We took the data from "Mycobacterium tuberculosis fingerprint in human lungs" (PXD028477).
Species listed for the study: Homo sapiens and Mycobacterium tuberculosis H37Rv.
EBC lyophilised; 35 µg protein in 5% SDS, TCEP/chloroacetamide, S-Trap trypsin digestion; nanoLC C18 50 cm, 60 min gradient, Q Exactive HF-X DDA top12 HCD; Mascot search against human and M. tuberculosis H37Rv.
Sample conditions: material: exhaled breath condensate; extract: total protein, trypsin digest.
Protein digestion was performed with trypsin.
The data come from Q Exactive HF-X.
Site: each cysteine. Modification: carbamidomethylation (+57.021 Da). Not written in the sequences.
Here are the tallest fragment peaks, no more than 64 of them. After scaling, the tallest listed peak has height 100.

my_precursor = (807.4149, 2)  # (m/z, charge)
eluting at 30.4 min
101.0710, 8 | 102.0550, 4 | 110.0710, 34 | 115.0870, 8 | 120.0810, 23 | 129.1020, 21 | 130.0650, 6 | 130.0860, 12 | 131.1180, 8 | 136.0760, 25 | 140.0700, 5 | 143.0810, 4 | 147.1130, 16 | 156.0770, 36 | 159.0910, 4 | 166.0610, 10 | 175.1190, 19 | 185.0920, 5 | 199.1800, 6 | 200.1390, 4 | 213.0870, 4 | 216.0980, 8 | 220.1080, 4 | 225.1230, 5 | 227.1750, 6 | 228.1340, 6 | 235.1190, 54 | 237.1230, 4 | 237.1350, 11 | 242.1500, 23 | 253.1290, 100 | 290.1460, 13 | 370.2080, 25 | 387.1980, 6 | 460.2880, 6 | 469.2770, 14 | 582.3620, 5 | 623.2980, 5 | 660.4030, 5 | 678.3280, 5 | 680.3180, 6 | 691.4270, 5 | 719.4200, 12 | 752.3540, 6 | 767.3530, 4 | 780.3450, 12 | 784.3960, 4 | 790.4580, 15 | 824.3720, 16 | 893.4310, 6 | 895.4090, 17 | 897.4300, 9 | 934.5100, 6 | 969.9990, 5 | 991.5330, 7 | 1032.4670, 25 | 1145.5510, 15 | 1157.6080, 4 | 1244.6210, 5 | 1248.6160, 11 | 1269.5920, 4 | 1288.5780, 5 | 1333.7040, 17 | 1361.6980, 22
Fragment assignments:
  156.0770 y1
  253.1290 y2
  623.2980 y5
  680.3180 y6
  767.3530 y7
  824.3720 y8
  895.4090 y9
  1032.4670 y10
  1145.5510 y11
  1244.6210 y12
  242.1500 b2
  370.2080 b3
  469.2770 b4
  582.3620 b5
  719.4200 b6
  790.4580 b7
  934.5100 b9
  991.5330 b10
  1248.6160 b12
  1361.6980 b13
  235.1190 y2-H2O
  678.3280 y13-NH3++
  225.1230 b2-NH3
  691.4270 a6
  1333.7040 a13
  200.1390 int(QV-CO)
  216.0980 int(AGS)
  228.1340 int(QV)
  101.0710 immonium Q
  110.0710 immonium H
Candidate sequences:
  LQQVLHAGSGPCLPH (0.99)
PTMs: only the fixed ones; Calculated monoisotopic mass: 1612.8144 Da; Mass error: +0.5 ppm; Bonds covered: 12 of 14; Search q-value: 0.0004; Source protein: Alpha-2-antiplasmin (SERPINF2, P08697); Neutral mass: 1612.815 Da; Specificity: one end was not made by the enzyme; Order not shown by the fragments: L1-Q2, P11-C12